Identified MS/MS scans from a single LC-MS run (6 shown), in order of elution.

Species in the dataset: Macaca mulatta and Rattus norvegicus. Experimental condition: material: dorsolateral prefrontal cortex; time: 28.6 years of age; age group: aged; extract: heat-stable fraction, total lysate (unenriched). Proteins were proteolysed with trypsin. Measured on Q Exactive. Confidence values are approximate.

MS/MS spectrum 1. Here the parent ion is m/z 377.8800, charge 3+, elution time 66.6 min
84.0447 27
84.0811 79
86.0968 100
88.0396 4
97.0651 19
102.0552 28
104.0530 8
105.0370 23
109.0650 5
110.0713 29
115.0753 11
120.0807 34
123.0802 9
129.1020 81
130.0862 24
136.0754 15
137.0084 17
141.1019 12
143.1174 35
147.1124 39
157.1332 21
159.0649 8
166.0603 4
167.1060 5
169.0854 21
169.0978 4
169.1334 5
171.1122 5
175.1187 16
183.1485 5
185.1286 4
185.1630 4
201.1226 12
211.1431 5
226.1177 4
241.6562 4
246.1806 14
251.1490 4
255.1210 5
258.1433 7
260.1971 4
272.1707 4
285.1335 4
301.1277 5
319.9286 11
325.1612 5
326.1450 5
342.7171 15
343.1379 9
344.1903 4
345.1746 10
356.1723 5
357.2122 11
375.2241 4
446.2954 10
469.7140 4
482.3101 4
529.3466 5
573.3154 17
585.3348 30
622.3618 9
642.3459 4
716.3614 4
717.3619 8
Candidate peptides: {"KDIEEASLVK": "90%"}
Calculated monoisotopic mass: 1130.6183 Da | Error: -0.1 ppm | Explained intensity: 44% | Residues the ladder does not order: K1-I3, E4-A6, S7-L8
Marked peaks: 84.04 is imm. E-H2O, 84.08 is imm. K-NH3, 86.10 is imm. L/I, 88.04 is imm. D, 102.06 is imm. E, 129.10 is y(1)-H2O+, 130.09 is y(1)-NH3+, 147.11 is y(1)+, 226.12 is b(2)-H2O+, 246.18 is y(2)+, 357.21 is b(3)+, 446.30 is y(4)+

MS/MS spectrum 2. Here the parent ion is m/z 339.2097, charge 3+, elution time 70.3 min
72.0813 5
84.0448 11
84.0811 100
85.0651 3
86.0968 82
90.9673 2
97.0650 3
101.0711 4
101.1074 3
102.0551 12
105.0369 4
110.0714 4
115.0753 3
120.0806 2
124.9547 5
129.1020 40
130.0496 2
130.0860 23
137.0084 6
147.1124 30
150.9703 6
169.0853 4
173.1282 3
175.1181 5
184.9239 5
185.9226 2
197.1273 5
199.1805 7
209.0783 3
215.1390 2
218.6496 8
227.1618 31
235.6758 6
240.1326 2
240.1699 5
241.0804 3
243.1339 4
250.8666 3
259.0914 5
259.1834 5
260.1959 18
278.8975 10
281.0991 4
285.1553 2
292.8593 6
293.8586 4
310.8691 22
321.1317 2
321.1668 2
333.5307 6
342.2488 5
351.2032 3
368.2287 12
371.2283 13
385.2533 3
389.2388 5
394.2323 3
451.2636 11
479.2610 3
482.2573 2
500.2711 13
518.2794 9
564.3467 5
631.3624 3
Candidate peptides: {"KKQIEELK": "85%", "QKKLEELK": "15%"}
Different peptides fit this precursor.
Calculated monoisotopic mass: 1014.6073 Da | Error: -0.1 ppm | Explained intensity: 65% | Residues the ladder does not order: none
Marked peaks (best match): 84.04 is imm. E-H2O, 84.08 is imm. K-NH3, 86.10 is imm. L/I, 101.07 is imm. Q, 101.11 is a(1)+, 102.06 is imm. E, 129.10 is b(2)++, 130.09 is y(1)-NH3+, 147.11 is y(1)+, 215.14 is internal IE-CO, 240.17 is b(2)-NH3+, 241.08 is internal EE-H2O, 243.13 is internal IE, 259.09 is internal EE, 260.20 is y(2)+, 333.53 is parent-NH3+++, 368.23 is b(3)-NH3+, 371.23 is y(3)-H2O+, 385.25 is b(3)+, 389.24 is y(3)+, 500.27 is y(4)-H2O+, 518.28 is y(4)+, 631.36 is y(5)+

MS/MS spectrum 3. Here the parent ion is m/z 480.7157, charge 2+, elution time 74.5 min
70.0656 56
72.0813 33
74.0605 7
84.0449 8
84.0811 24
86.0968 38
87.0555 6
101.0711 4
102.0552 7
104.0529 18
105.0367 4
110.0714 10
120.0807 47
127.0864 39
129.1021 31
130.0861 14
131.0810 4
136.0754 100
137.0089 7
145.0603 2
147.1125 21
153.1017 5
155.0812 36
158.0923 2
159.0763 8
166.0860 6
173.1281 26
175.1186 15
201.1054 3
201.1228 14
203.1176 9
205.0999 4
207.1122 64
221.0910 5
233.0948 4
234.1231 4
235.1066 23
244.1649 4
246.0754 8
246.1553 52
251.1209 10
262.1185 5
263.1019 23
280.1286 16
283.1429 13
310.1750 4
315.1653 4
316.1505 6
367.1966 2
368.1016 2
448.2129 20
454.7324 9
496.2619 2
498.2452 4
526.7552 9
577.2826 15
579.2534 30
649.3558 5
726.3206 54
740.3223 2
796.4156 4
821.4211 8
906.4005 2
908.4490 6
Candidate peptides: {"AYFMSDAR": "99%"}
Calculated monoisotopic mass: 959.4171 Da | Error: -0.3 ppm | Explained intensity: 41% | Residues the ladder does not order: A1-Y2, S5-D6
Marked peaks: 104.05 is imm. M, 120.08 is imm. F, 136.08 is imm. Y, 158.09 is y(1)-NH3+, 175.12 is y(1)+, 207.11 is a(2)+, 235.11 is b(2)+, 246.16 is y(2)+, 448.21 is y(4)+, 579.25 is y(5)+, 726.32 is y(6)+

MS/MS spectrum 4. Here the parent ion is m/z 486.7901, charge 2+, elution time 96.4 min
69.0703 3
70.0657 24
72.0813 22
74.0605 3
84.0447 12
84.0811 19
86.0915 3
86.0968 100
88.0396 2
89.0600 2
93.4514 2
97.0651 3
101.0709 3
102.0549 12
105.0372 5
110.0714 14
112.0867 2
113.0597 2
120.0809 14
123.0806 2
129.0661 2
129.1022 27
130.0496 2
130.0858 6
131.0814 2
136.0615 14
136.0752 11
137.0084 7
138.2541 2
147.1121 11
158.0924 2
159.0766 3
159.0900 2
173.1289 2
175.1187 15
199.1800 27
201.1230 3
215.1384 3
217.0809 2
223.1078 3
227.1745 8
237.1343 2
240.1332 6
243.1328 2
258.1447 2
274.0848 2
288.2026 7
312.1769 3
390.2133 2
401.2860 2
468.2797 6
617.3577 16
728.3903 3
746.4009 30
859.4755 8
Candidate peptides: {"ILESELLR": "99%"}
Calculated monoisotopic mass: 971.5651 Da | Error: +0.5 ppm | Explained intensity: 51% | Residues the ladder does not order: S4-E5
Marked peaks: 84.04 is imm. E-H2O, 86.10 is imm. L/I, 102.05 is imm. E, 112.09 is imm. R-NH3, 158.09 is y(1)-NH3+, 175.12 is y(1)+, 199.18 is a(2)+, 215.14 is internal LE-CO, 217.08 is internal ES, 227.17 is b(2)+, 243.13 is internal LE, 288.20 is y(2)+, 401.29 is y(3)+, 617.36 is y(5)+, 728.39 is y(6)-H2O+, 746.40 is y(6)+, 859.48 is y(7)+

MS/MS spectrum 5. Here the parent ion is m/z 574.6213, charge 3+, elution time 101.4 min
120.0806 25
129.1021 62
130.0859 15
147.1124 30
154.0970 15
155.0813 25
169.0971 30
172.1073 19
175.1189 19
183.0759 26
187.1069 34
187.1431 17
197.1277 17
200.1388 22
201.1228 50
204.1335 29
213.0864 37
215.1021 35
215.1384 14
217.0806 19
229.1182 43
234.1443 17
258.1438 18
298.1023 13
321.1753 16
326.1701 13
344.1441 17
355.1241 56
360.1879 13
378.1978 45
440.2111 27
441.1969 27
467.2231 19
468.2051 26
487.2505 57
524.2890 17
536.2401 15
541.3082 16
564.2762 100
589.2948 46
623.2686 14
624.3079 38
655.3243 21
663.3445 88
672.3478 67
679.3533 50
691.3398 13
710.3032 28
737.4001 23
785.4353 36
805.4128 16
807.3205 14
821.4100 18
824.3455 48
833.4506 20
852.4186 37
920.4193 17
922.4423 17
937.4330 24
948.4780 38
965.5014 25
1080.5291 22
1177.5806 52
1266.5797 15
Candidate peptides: {"KLQGNMLLNSSMEEK": "99%"}
Calculated monoisotopic mass: 1720.8488 Da | Error: -3.9 ppm | Explained intensity: 24% | Residues the ladder does not order: K1-N5, M12-E14
Marked peaks: 129.10 is y(1)-H2O+, 130.09 is y(1)-NH3+, 147.11 is y(1)+, 258.14 is y(2)-H2O+, 524.29 is b(5)-NH3+, 536.24 is y(4)+, 541.31 is b(5)+, 623.27 is y(5)+, 655.32 is b(6)-NH3+, 672.35 is b(6)+, 710.30 is y(6)+, 785.44 is b(7)+, 807.32 is y(7)-NH3+, 824.35 is y(7)+, 920.42 is y(8)-NH3+, 937.43 is y(8)+

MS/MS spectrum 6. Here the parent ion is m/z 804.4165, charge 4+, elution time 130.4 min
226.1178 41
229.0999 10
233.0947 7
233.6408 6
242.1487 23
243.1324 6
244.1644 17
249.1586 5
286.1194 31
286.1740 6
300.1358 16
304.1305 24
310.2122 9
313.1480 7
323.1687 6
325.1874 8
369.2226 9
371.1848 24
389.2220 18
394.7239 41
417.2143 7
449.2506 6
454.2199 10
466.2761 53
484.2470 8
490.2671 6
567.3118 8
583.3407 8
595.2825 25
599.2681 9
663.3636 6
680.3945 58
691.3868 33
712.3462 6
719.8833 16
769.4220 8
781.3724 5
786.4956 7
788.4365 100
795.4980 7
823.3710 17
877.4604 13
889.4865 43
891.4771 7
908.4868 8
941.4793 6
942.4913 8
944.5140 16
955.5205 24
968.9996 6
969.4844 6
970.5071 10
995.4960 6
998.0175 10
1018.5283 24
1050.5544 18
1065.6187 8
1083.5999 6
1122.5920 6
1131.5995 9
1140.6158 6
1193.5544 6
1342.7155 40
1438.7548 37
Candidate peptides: {"LQEPLVPMAAPMPQSGPQPNLETPPQPPPR": "90%"}
Calculated monoisotopic mass: 3213.6315 Da | Error: +1.7 ppm | Explained intensity: 59% | Residues the ladder does not order: L1-Q2, E3-V6, P7-M8, P11-M12, P13-Q18, P19-N20, P25-Q26, P28-R30
Marked peaks: 226.12 is internal PQ, 229.10 is internal PM, 233.64 is y(4)++, 242.15 is b(2)+, 243.13 is internal LE, 300.14 is internal PMA, 310.21 is internal PLV, 313.15 is internal PQS, 323.17 is internal PQP, 325.19 is internal PNL, 369.22 is y(3)+, 394.72 is y(7)++, 449.25 is y(4)-NH3+, 466.28 is y(4)+, 595.28 is internal PQSGPQ, 599.27 is internal PMAAPM, 663.36 is b(6)-NH3+, 680.39 is b(6)+, 691.39 is y(6)+, 788.44 is y(7)+, 889.49 is y(8)+, 908.49 is b(8)+, 969.00 is y(18)++, 1018.53 is y(9)+, 1050.55 is b(10)+, 1131.60 is y(10)+, 1342.72 is y(12)+